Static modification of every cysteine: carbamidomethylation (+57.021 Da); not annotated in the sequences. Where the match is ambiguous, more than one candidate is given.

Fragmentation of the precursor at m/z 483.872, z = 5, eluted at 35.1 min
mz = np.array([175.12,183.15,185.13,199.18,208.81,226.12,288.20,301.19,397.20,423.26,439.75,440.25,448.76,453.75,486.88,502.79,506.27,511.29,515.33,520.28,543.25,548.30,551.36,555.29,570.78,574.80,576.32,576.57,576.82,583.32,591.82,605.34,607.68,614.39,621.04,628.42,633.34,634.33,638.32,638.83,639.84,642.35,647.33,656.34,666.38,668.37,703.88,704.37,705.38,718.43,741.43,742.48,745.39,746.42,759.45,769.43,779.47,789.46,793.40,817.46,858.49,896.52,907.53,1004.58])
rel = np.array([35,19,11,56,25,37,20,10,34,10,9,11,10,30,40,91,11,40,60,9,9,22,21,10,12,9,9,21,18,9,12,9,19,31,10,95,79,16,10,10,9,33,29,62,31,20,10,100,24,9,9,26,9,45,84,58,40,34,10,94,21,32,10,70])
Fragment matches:
y_1+	175.12
y_2+	288.20
y_4+	515.33
y_5+	628.42
y_6+	759.45
y_7+	896.52
y_7++	448.76
y_10++	591.82
y_11++	642.35
b_7+	769.43
y_7-NH3++	440.25
y_10-NH3++	583.32
y_11-H2O++	633.34
a_2+	199.18
a_7+	741.43
First choice: LIARDEALHLTGTQHMLNLLR
Reliability: 90%
Molecular formula: C105H179N33O30S | Share of listed intensity explained: 32% | Precursor neutral mass: 2414.324 Da | Order taken from the database: L1-A7, L8-L10, G12-Q14, N18-L19

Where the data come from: The protein sample was treated with trypsin for digestion. Fragmentation was carried out by HCD, with Q Exactive as the instrument.